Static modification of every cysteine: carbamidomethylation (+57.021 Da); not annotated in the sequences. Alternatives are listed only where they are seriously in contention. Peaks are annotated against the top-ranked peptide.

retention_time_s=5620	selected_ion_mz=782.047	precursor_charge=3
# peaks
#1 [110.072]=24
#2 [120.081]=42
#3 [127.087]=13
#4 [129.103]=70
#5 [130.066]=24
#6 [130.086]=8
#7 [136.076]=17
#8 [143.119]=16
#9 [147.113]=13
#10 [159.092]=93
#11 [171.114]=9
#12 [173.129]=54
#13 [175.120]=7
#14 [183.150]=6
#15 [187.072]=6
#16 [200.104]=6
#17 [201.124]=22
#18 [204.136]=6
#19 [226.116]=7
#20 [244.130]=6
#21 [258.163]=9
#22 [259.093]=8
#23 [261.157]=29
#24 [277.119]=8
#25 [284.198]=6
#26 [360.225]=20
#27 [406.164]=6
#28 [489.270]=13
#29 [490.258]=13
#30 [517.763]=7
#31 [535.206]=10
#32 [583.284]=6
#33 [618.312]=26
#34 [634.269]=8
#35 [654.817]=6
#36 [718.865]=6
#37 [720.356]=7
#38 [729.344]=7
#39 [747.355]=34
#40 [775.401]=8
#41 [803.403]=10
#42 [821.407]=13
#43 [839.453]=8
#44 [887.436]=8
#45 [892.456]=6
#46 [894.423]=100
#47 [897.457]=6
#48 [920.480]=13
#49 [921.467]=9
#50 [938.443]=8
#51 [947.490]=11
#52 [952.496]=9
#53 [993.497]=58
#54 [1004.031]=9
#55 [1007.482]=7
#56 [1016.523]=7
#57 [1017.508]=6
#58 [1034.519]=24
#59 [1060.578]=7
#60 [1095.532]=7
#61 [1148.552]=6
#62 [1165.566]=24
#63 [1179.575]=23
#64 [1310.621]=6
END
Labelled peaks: 147.11 (y(1)) | 204.14 (y(2)) | 261.16 (y(3)) | 360.23 (y(4)) | 489.27 (y(5)) | 618.31 (y(6)) | 747.36 (y(7)) | 894.42 (y(8)) | 993.50 (y(9)) | 1179.58 (y(10)) | 1310.62 (y(11)) | 720.36 (b(6)) | 821.41 (b(7)) | 920.48 (b(8)) | 1034.52 (b(9)) | 517.76 (b(9)^2) | 1165.57 (b(10)) | 583.28 (b(10)^2) | 129.10 (y(1)-H2O) | 130.09 (y(1)-NH3) | 244.13 (y(3)-NH3) | 729.34 (y(7)-H2O) | 803.40 (b(7)-H2O) | 201.12 (a(2)) | 259.09 (internal EE) | 277.12 (internal FE) | 406.16 (internal FEE) | 535.21 (internal FEEE) | 120.08 (imm F) | 159.09 (imm W)
Shortlist:
  LDKFDTTVNMWVFEEEVGGK (prob. 99%)
Elemental formula: C106H158N24O34S
Bond coverage: 14 of 19
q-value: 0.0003
From protein: Glycerol-3-phosphate dehydrogenase [NAD(+)] (GPD1, A0A6J0SY60)
Residues whose order the peaks leave open: L1-T6

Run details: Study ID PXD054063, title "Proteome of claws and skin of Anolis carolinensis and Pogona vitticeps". The study's record names Anolis carolinensis and Pogona vitticeps. Proteins were proteolysed with trypsin. Peptides were fragmented with HCD and the spectra were recorded on Orbitrap Exploris 480.